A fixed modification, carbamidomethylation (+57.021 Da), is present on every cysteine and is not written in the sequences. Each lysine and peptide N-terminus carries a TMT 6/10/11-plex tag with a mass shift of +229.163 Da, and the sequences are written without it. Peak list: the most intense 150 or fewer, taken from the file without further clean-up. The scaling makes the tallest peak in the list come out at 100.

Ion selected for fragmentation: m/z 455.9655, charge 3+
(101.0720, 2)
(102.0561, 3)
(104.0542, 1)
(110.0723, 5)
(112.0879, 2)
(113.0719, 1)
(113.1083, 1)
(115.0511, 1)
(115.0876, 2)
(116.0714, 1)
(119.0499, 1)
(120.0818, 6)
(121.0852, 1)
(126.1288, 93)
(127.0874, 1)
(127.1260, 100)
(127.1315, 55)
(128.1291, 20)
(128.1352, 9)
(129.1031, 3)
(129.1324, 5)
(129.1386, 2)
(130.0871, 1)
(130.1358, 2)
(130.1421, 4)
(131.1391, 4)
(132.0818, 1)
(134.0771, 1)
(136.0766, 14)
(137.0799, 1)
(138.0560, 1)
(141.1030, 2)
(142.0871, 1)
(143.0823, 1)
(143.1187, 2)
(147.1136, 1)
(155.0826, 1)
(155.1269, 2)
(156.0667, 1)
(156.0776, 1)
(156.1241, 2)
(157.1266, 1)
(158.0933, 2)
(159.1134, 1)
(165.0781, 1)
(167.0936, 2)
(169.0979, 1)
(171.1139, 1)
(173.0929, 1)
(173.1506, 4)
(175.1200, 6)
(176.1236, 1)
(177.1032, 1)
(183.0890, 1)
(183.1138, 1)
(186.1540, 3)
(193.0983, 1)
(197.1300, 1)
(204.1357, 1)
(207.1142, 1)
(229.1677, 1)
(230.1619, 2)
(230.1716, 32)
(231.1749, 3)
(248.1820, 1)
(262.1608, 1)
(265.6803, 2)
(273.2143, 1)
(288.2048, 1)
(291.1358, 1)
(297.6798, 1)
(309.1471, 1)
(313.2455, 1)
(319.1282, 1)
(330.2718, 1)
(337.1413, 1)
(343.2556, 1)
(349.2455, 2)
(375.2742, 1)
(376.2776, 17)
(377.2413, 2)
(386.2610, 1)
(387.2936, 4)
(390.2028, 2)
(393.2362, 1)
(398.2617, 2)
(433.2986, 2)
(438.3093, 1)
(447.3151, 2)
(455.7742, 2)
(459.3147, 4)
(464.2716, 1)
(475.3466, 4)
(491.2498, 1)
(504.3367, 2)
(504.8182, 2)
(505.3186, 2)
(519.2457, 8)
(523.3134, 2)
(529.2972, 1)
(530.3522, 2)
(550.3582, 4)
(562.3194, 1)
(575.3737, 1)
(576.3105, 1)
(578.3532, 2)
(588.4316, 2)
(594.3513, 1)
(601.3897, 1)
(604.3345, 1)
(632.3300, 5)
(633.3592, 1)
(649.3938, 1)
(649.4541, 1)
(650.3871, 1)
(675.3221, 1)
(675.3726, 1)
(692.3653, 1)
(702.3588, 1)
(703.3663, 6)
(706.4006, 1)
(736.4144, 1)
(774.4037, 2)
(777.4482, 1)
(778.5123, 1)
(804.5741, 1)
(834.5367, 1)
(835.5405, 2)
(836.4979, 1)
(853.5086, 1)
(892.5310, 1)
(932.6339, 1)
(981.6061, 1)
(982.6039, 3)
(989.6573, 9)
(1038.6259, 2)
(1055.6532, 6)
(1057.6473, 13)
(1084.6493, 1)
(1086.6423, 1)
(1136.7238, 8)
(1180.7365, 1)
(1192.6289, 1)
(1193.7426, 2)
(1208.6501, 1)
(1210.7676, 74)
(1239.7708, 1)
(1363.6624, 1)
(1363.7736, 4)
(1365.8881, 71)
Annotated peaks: [(376.2776, "y1 +K"), (804.5741, "y3 +AK"), (438.3093, "y4++ +A"), (932.6339, "y5 +G"), (989.6573, "y6 +G"), (377.2413, "b1 +F"), (562.3194, "b4 +GGA"), (633.3592, "b5 +A"), (349.2455, "a1"), (1365.8881, "precursor"), (120.0818, "imm F"), (230.1716, "tag ion"), (126.1288, "reporter"), (127.1260, "reporter"), (127.1315, "reporter"), (128.1291, "reporter"), (128.1352, "reporter"), (129.1324, "reporter"), (129.1386, "reporter"), (130.1358, "reporter"), (130.1421, "reporter"), (131.1391, "reporter"), (121.0852, "imm F isotope"), (231.1749, "tag ion isotope")]
Ranked matches:
1. FGGAAKK | 0.90
Elemental formula: C55[13C]12H111N12[15N]3O14; Calculated mass: 1364.8749 Da; Error: -0.1 ppm; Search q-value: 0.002; Species: Cupriavidus necator; Residues whose order the peaks leave open: none

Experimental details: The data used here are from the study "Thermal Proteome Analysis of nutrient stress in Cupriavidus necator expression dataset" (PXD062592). The biological material was derived from Cupriavidus necator H16. Conditions of this sample: strain: H16; material: cells. The proteins were cleaved with trypsin. MS/MS acquired on Q Exactive. Charge deconvolution was applied to those fragments whose charge was readable.